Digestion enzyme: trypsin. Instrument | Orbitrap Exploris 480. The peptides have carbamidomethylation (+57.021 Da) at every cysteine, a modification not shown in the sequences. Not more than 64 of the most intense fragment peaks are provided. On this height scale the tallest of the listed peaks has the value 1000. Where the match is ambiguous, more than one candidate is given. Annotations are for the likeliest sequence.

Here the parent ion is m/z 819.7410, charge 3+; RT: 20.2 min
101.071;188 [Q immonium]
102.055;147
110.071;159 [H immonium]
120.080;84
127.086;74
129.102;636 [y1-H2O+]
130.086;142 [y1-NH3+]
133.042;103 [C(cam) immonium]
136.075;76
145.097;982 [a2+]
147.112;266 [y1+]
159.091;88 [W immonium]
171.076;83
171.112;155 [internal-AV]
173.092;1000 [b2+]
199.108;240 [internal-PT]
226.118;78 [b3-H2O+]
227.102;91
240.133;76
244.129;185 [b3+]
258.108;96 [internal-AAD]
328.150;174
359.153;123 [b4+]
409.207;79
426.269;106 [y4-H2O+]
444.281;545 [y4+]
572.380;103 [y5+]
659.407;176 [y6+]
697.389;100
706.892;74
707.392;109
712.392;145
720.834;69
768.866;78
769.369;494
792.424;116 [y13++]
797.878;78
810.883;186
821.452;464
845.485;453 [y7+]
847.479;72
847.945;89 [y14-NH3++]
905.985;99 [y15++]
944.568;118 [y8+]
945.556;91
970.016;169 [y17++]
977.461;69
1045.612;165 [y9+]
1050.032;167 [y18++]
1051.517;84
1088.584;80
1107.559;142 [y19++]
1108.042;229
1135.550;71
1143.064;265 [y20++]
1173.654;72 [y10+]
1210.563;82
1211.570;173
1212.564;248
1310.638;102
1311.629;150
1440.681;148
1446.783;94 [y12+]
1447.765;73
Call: TAADCGAVQHCLQTVWSKPTVK
P(correct): 99%
PTMs: only the fixed ones
Calculated mass: 2456.1940 Da
Explained intensity: 63%
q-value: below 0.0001
Neutral mass: 2456.201 Da
Order not fixed by the main ion series: T1-A2, G6-A7, V8-Q9, C11-L12, P19-V21